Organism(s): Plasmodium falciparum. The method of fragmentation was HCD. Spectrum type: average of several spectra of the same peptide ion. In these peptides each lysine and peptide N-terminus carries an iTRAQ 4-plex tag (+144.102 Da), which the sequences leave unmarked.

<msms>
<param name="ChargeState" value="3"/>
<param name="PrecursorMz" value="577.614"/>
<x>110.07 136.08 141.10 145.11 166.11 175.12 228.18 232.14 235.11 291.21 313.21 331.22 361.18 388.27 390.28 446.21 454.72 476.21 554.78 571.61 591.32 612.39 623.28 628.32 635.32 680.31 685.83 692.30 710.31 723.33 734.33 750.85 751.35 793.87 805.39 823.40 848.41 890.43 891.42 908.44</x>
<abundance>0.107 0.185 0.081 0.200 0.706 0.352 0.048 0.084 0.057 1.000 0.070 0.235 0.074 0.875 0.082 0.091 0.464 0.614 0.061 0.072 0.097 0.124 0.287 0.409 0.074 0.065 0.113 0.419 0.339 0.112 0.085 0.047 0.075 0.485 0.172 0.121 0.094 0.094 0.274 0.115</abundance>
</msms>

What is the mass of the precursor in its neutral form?
1729.820 Da = 3 × (m/z − 1.00728).

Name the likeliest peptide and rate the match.
SEDFSLPAYMDRR - firm, 99%

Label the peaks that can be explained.
175.12 -> y1 +R | 331.22 -> y2 +R | 166.11 -> y2²⁺ | 908.44 -> y7 | 454.72 -> y7²⁺ | 554.78 -> y9²⁺ +SL | 628.32 -> y10²⁺ +F | 685.83 -> y11²⁺ +D | 232.14 -> b1 +S | 361.18 -> b2 +E | 476.21 -> b3 +D | 623.28 -> b4 +F | 710.31 -> b5 +S | 823.40 -> b6 +L | 313.21 -> y2-H2O | 723.33 -> y5-NH3 | 890.43 -> y7-H2O | 891.42 -> y7-NH3 | 446.21 -> y7-NH3²⁺ | 692.30 -> b5-H2O | 805.39 -> b6-H2O | 571.61 -> prec-H2O³⁺ | 235.11 -> internal-FS | 734.33 -> internal-PAYMDR | 136.08 -> imm. Y | 145.11 -> cleaved tag

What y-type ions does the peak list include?
y1, y2, y7, y9, y10 and y11.

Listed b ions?
b1, b2, b3, b4, b5 and b6.

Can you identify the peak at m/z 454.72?
The peak at m/z 454.72 is the ion y7²⁺, which here means the last 7 residues (PAYMDRR), charge 2+.